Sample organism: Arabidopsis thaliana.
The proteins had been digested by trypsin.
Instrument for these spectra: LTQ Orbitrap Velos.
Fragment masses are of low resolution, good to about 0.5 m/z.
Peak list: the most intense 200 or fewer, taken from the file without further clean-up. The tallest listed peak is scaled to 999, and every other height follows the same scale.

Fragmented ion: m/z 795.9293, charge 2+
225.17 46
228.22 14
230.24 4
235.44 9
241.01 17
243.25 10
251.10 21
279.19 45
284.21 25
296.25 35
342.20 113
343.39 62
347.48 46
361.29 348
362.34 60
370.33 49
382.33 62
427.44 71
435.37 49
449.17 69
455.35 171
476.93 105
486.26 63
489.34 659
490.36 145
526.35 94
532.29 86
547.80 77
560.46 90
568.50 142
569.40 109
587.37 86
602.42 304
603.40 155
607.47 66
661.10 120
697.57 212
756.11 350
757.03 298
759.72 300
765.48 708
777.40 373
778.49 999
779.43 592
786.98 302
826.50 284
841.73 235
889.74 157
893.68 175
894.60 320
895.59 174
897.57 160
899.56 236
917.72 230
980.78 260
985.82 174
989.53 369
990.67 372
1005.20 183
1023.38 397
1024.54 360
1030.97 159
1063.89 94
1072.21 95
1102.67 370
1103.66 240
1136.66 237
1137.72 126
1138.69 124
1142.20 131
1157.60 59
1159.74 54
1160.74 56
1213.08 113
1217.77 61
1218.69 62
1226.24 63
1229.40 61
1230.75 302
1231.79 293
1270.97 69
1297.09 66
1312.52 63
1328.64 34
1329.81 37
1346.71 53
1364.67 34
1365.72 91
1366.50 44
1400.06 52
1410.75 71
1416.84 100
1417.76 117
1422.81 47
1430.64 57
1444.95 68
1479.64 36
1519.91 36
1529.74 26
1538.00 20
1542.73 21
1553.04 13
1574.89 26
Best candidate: LLDILEEYLQWR
Reliability: 0.99
Mods: none
Explained intensity: 43%
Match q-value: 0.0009
Order not fixed by the main ion series: none
Ion assignments:
| m/z | ion |
|---|---|
| 361.29 | y2 |
| 489.34 | y3 |
| 602.42 | y4 |
| 765.48 | y5 |
| 894.60 | y6 |
| 1023.38 | y7 |
| 1136.66 | y8 |
| 1364.67 | y10 |
| 342.20 | b3 |
| 455.35 | b4 |
| 568.50 | b5 |
| 697.57 | b6 |
| 826.50 | b7 |
| 989.53 | b8 |
| 1102.67 | b9 |
| 1230.75 | b10 |
| 1416.84 | b11 |
| 1346.71 | y10-H2O |
| 427.44 | a4 |
| 786.98 | prec-H2O++ |
| 362.34 | y2 13C |
| 490.36 | y3 13C |
| 603.40 | y4 13C |
| 895.59 | y6 13C |
| 1103.66 | b9 13C |
| 1137.72 | y8 13C |
| 1231.79 | b10 13C |